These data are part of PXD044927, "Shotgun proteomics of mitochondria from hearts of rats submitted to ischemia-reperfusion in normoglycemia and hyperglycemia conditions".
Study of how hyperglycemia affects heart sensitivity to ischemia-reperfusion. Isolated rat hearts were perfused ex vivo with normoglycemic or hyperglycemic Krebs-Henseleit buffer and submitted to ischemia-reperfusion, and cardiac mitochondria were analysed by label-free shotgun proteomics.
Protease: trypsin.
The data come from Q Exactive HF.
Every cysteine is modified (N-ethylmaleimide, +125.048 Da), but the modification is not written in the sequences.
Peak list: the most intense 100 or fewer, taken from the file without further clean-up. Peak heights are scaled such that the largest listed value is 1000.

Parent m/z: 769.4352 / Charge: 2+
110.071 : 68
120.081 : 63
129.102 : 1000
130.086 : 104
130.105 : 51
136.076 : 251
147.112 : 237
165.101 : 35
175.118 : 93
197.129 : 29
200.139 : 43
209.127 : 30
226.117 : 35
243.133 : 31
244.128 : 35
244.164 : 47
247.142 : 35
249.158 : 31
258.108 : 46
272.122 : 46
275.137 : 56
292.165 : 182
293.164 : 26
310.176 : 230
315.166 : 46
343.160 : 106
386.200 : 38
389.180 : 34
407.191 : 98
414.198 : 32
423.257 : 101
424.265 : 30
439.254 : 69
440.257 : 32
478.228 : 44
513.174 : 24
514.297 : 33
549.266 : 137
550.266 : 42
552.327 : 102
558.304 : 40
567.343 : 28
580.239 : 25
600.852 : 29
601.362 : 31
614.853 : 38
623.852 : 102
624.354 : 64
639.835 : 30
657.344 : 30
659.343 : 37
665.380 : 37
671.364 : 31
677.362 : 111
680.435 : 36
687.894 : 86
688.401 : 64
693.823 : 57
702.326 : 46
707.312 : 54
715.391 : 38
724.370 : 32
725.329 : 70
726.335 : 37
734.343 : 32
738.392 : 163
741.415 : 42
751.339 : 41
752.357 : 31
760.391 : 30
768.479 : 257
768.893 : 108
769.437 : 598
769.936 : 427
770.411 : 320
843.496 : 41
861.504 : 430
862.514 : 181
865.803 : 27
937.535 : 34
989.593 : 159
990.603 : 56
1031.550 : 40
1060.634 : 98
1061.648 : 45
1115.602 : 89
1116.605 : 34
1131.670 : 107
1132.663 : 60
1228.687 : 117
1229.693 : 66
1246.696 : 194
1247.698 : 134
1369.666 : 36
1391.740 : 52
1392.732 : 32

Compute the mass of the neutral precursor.
1536.856 Da, where the mass equals 2 times (m/z − 1.00728).

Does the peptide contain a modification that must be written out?
No.

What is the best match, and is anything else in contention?
YKDAAKPVIELYK
Confidence in the match: very high, 99%

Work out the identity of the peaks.
129.102  y1-H2O
861.504  y7
136.076  Y immonium
147.112  y1
310.176  y2
1246.696  y11
292.165  b2
862.514  y7 M+1
989.593  y8
549.266  b5
1247.698  y11 M+1
1228.687  b11
677.362  b6
1131.670  y10
130.086  y1-NH3
623.852  y11²⁺
423.257  y3
1060.634  y9
407.191  b3
1115.602  b10
687.894  y12²⁺
439.254  int PVIE
1229.693  b11 M+1
624.354  y11²⁺ M+1
688.401  y12²⁺ M+1
275.137  b2-NH3
990.603  y8 M+1
1391.740  b12
130.105  y1-H2O M+1
258.108  int DAA
315.166  int KDA
478.228  b4
200.139  int AK
550.266  b5 M+1
843.496  y7-H2O
558.304  b10²⁺
614.853  b11²⁺
386.200  int KDAA
665.380  y5
659.343  b6-H2O
244.128  int KD
389.180  b3-H2O
1116.605  b10 M+1
1392.732  b12 M+1
440.257  int PVIE M+1
243.133  int IE
424.265  y3 M+1
197.129  int PV